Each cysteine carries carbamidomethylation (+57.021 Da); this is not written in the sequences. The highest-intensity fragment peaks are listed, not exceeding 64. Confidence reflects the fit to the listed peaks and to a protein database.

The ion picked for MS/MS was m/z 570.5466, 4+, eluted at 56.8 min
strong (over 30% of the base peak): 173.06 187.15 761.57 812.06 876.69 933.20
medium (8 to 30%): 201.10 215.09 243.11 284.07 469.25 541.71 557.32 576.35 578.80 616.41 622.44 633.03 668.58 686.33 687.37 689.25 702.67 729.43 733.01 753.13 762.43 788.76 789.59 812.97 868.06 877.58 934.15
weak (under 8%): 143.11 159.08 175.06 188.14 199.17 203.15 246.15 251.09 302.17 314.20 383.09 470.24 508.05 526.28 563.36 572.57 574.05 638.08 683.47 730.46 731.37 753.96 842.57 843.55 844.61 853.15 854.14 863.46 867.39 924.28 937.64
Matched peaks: y1 +R 175.06, y5 557.32, y6 +E 686.33, y10^2 576.35, y11^2 +L 633.03, y12^2 +A 668.58, y13^2 +E 733.01, y14^2 +G 761.57, y15^2 +T 812.06, y15^3 541.71, y16^2 +E 876.69, y17^2 +I 933.20, y17^3 622.44, y19^3 +SL 689.25, b2 +TL 215.09, b3 +S 302.17, b3-H2O 284.07, a2 187.15, b13-H2O^2 or b20^3 702.67
Shortlist:
1. TLSLIETGEALHRGDEPSPTR | 50%
2. TLSIIETGEALHRGDEPSPTR | 50%
Measured neutral mass: 2278.157 Da

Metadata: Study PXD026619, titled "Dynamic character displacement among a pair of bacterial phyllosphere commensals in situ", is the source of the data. Species in the dataset: Rhizobium sp. Leaf68 and Sphingomonas sp. Leaf257. Protease used: trypsin. Acquisition details: instrument Orbitrap Fusion, fragmentation HCD. The fragment scans are low resolution (about ±0.5 m/z).